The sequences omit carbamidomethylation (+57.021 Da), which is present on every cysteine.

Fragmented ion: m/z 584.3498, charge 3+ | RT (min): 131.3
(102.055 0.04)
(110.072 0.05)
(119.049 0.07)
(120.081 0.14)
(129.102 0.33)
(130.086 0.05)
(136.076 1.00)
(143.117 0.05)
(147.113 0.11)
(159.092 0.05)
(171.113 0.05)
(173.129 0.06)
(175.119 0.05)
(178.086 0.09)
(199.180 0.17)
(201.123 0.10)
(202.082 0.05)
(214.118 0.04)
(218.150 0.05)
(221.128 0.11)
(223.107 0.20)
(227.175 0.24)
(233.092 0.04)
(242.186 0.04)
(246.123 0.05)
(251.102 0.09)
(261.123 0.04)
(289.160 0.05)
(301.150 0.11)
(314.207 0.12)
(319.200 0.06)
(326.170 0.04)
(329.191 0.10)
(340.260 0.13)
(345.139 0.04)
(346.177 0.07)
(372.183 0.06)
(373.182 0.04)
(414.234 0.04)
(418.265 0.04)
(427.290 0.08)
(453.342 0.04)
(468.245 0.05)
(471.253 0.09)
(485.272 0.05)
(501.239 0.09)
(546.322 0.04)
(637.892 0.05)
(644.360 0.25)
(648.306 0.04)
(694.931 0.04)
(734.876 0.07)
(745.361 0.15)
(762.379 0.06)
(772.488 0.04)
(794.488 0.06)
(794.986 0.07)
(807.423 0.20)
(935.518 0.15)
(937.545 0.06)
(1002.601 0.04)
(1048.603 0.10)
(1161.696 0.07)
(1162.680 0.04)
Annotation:
- E immonium, 102.06
- y1-H2O, 129.10
- y1-NH3, 130.09
- Y immonium, 136.08
- y1, 147.11
- internal LL-CO, 199.18
- y2-NH3, 201.12
- y2, 218.15
- a2, 223.11
- internal LL, 227.18
- b2-H2O, 233.09
- internal LK, 242.19
- b2, 251.10
- internal YP, 261.12
- internal SLL, 314.21
- y3, 319.20
- internal PEV, 326.17
- internal LLL, 340.26
- b3-H2O, 346.18
- y4, 418.27
- internal SLLL, 427.29
- internal LLLL, 453.34
- y11 2+, 637.89
- y6, 644.36
- y14 2+, 794.49
- y14 2+ M+1, 794.99
- y7, 807.42
- y8, 935.52
- y9, 1048.60
- y10, 1161.70
Leading candidate: YSLLLLLKYPEVTAK (0.99)
Modifications: none; Calculated monoisotopic mass: 1750.0281 Da; Error: -0.3 ppm; Matched intensity: 65%; Cleavages seen: 12 of 14; Measured neutral mass: 1750.028 Da

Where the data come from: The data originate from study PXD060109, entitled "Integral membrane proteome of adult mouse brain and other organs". Taxonomy: Mus musculus. Sample conditions: genotype: wild type; material: intestine; extract: integral membrane fraction (carbonate-extracted); time: adult. The digesting enzyme was trypsin.